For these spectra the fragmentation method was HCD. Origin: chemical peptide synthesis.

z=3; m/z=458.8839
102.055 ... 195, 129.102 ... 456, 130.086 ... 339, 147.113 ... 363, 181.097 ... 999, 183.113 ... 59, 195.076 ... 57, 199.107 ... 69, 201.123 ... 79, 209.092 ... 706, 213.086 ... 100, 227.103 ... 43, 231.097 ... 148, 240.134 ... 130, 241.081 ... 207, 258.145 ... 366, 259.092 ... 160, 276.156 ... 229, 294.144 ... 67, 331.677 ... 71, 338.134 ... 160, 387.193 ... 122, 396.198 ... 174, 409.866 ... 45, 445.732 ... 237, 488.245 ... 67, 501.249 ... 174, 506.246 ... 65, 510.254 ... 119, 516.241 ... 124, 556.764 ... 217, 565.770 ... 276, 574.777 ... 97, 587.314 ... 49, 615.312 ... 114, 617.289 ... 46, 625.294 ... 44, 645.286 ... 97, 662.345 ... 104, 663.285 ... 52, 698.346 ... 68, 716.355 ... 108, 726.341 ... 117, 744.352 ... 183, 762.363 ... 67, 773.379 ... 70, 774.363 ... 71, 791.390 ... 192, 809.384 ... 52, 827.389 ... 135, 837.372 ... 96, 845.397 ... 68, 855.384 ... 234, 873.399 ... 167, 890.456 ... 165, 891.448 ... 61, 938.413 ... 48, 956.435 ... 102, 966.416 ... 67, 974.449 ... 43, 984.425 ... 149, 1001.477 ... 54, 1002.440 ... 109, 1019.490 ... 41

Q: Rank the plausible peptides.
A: {"EPEEVERTEEK": "confident"}

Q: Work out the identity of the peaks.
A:
- y(1), 147.113
- y(2), 276.156
- y(4), 506.246
- y(5), 662.345
- y(5)(2+), 331.677
- y(6), 791.390
- y(6)(2+), 396.198
- y(7), 890.456
- y(7)(2+), 445.732
- y(8)(2+), 510.254
- y(9)(2+), 574.777
- b(2), 227.103
- y(1)-H2O, 129.102
- y(1)-NH3, 130.086
- y(2)-H2O, 258.145
- y(6)-H2O, 773.379
- y(6)-NH3, 774.363
- y(8)-H2O(2+), 501.249
- y(9)-H2O(2+), 565.770
- b(2)-H2O, 209.092
- b(3)-H2O, 338.134
- a(1), 102.055
- a(2), 199.107
- TE-H2O internal, 213.086
- TE internal, 231.097
- EE-H2O internal, 241.081
- EE internal, 259.092
- ERTE internal, 516.241

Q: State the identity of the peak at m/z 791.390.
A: m/z 791.390 corresponds to y(6), i.e. the last 6 residues (ERTEEK), charge 1+.